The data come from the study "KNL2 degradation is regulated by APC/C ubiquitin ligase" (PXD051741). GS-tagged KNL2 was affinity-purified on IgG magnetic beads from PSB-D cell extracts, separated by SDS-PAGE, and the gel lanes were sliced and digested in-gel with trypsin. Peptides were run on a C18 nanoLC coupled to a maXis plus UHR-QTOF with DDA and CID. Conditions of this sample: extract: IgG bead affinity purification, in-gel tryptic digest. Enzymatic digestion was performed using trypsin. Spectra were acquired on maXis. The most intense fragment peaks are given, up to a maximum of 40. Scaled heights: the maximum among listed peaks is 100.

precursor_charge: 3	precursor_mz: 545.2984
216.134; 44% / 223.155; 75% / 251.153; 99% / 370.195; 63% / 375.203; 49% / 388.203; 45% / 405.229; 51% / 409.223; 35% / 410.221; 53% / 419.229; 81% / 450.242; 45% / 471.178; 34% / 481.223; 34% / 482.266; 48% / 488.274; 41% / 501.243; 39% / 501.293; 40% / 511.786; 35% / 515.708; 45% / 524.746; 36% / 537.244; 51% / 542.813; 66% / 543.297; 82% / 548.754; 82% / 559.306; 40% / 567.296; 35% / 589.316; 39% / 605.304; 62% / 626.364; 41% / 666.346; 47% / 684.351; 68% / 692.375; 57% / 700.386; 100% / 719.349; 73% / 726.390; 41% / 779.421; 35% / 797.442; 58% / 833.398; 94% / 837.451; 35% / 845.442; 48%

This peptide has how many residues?
Residue count: 14.

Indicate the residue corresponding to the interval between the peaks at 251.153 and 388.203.
That is a gap of 137.050, so it matches histidine (H) (residue mass 137.059).

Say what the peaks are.
m/z 216.134: y2-H2O
m/z 223.155: a2
m/z 251.153: b2
m/z 370.195: b3-H2O
m/z 388.203: b3
m/z 410.221: b7-H2O++
m/z 419.229: b7++
m/z 482.266: y4
m/z 501.293: b4
m/z 567.296: y10++
m/z 666.346: y6-H2O
m/z 684.351: y6
m/z 692.375: y12++
m/z 700.386: b6
m/z 779.421: y7-H2O
m/z 797.442: y7
m/z 837.451: b7

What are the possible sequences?
* HIHLAQHLTTFTSK [confident]

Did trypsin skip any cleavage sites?
No, none.

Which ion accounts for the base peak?
The identity of the m/z 700.386 peak is b6: the first 6 residues (HIHLAQ), charge 1+.

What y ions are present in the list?
y4, y6, y7, y10 and y12.

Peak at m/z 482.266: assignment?
The peak at m/z 482.266 is y4: the last 4 residues (FTSK), charge 1+.